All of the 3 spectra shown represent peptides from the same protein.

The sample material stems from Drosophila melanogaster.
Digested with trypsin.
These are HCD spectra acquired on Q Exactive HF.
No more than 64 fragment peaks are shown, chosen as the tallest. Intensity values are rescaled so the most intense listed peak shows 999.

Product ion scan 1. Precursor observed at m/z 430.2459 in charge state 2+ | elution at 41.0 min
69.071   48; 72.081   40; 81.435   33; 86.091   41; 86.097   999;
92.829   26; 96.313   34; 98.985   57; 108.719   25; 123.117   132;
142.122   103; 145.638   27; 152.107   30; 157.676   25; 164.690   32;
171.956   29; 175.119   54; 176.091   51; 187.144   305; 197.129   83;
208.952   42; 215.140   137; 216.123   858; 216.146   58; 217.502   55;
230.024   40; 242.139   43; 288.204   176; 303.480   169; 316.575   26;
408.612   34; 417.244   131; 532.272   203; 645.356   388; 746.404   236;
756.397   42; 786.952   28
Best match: ITLDEIR (90%)
Peak assignments: 86.097 is imm. L/I | 175.119 is y1 | 187.144 is a2 | 197.129 is b2-H2O | 215.140 is b2 | 288.204 is y2 | 417.244 is y3 | 532.272 is y4 | 645.356 is y5 | 746.404 is y6

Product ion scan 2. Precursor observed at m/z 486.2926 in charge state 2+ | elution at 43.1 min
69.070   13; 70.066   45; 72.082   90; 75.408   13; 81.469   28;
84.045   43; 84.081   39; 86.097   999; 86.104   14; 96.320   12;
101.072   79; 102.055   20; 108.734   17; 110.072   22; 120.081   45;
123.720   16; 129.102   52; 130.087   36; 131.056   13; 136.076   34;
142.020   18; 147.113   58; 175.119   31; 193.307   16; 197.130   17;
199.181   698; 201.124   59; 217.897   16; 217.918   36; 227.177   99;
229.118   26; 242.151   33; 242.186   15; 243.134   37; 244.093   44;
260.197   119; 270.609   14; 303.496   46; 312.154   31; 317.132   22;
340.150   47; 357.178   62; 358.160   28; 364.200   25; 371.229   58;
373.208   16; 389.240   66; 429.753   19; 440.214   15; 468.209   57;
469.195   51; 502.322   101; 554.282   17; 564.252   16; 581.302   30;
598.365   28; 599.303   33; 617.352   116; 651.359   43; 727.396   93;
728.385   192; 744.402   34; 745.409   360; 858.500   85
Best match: LIQDIELK (99%)
Peak assignments: 84.045 is imm. E-H2O | 84.081 is imm. K-NH3 | 86.097 is imm. L/I | 101.072 is imm. Q | 102.055 is imm. E | 129.102 is y1-H2O | 130.087 is y1-NH3 | 147.113 is y1 | 199.181 is a2 | 201.124 is internal DI-CO | 227.177 is b2 | 229.118 is internal DI | 242.151 is internal IQ | 242.186 is y2-H2O | 243.134 is internal IE | 244.093 is internal QD | 260.197 is y2 | 340.150 is internal DIE-H2O | 357.178 is internal IQD | 358.160 is internal DIE | 364.200 is y6-H2O^2 | 371.229 is y3-H2O | 373.208 is y6^2 | 389.240 is y3 | 429.753 is y7^2 | 502.322 is y4 | 617.352 is y5 | 727.396 is y6-H2O | 728.385 is y6-NH3 | 745.409 is y6 | 858.500 is y7

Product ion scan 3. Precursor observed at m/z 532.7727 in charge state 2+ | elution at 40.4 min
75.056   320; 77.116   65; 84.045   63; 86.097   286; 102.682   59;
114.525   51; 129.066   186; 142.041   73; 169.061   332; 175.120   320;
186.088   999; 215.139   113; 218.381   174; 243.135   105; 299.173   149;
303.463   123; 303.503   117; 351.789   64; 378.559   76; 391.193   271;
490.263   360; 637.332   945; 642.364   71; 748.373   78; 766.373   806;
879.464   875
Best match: GQLEFVTDR (99%)
Peak assignments: 84.045 is imm. E-H2O | 86.097 is imm. L/I | 169.061 is b2-NH3 | 175.120 is y1 | 186.088 is b2 | 215.139 is internal LE-CO | 243.135 is internal LE | 299.173 is b3 | 391.193 is y3 | 490.263 is y4 | 637.332 is y5 | 748.373 is y6-H2O | 766.373 is y6 | 879.464 is y7

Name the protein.
Glutamate synthase [NADH] (Glts, M9NFH8).